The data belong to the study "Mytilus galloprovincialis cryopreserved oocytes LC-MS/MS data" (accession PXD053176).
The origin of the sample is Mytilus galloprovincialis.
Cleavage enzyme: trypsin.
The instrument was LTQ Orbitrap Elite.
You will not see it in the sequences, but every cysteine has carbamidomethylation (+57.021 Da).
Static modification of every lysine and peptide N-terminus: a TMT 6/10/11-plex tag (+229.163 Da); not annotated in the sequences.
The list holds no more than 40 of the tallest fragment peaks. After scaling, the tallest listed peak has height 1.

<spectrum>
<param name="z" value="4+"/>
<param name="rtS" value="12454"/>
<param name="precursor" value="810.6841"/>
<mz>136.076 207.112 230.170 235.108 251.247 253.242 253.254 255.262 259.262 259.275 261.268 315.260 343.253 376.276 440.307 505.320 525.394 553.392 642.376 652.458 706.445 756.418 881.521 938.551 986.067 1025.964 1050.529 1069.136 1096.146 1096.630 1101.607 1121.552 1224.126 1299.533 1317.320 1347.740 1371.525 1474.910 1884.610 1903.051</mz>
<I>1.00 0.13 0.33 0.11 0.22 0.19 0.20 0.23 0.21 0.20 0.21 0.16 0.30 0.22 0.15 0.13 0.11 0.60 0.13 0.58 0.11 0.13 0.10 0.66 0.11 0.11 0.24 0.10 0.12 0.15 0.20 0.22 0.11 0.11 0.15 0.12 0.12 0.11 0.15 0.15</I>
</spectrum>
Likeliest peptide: LPLVNDGYAVQSTAYALLAYMNHEK
Match confidence: confident
PTMs: only the fixed ones | Chemical formula: C142[13C]8H233N33[15N]2O42S | Cleavages seen: 14 of 24 | Protein: CD109 antigen (MGAL_10B009140, A0A8B6GYA0) | Species: Mytilus galloprovincialis
Peak labels:
m/z 136.076: Y immonium
m/z 938.551: b7
m/z 553.392: b3
m/z 652.458: b4
m/z 230.170: whole tag
m/z 343.253: b1
m/z 1050.529: y6
m/z 1121.552: y7
m/z 376.276: y1
m/z 1101.607: b8
m/z 315.260: a1
m/z 440.307: b2
m/z 207.112: internal YA-28
m/z 642.376: y3
m/z 505.320: y2
m/z 756.418: y4
m/z 1347.740: y9
m/z 525.394: a3
m/z 235.108: internal YA
m/z 881.521: b6